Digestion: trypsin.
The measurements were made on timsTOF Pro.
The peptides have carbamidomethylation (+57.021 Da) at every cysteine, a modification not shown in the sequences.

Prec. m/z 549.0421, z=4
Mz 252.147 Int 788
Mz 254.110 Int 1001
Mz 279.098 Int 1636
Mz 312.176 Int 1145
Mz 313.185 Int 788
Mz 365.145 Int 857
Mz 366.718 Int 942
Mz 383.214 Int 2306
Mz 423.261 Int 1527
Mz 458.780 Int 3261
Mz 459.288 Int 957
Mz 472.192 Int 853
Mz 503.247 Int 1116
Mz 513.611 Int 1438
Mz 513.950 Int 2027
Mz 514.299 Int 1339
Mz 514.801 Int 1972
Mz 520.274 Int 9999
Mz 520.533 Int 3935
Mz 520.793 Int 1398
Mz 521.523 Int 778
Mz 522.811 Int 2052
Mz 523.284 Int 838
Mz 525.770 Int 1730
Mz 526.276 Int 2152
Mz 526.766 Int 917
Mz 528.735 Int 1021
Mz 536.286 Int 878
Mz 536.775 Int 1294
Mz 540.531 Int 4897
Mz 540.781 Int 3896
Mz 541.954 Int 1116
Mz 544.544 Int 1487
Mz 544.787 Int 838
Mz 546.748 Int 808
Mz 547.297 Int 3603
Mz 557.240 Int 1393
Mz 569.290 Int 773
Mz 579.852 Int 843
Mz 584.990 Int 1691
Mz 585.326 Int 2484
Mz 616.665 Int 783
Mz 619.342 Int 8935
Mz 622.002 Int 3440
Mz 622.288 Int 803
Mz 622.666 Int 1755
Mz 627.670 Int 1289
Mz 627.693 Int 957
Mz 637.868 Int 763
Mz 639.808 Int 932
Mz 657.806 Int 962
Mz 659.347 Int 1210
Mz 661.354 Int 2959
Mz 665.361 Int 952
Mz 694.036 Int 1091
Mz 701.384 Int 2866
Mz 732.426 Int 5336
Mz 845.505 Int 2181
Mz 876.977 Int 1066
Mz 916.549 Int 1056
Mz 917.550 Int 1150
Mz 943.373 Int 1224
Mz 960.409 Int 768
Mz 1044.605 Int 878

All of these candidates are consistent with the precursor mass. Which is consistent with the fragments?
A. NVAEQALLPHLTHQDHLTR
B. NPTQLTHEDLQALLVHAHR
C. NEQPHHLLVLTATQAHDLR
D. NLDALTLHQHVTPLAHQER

NPTQLTHEDLQALLVHAHR, listed as B.

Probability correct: 99%
Fragment annotation: 312.18 (y2 +HR), 383.21 (y3 +A), 520.27 (y4 +H), 619.34 (y5 +V), 732.43 (y6 +L), 366.72 (y6 2+), 845.51 (y7 +L), 423.26 (y7 2+), 916.55 (y8 +A), 458.78 (y8 2+), 1044.61 (y9 +Q), 522.81 (y9 2+), 701.38 (y12 2+ +EDL), 513.61 (y13 3+ +H), 547.30 (y14 3+ +T), 876.98 (y15 2+ +L), 584.99 (y15 3+), 627.67 (y16 3+ +Q), 661.35 (y17 3+ +T), 520.53 (y18 4+ +P), 503.25 (y4-NH3), 514.30 (y9-NH3 2+), 536.29 (b5-H2O), 544.54 (p-H2O 4+), 544.79 (p-NH3 4+), 313.19 (int. LQA), 513.95 (y13 3+ M+1), 585.33 (y15 3+ M+1), 917.55 (y8 M+1)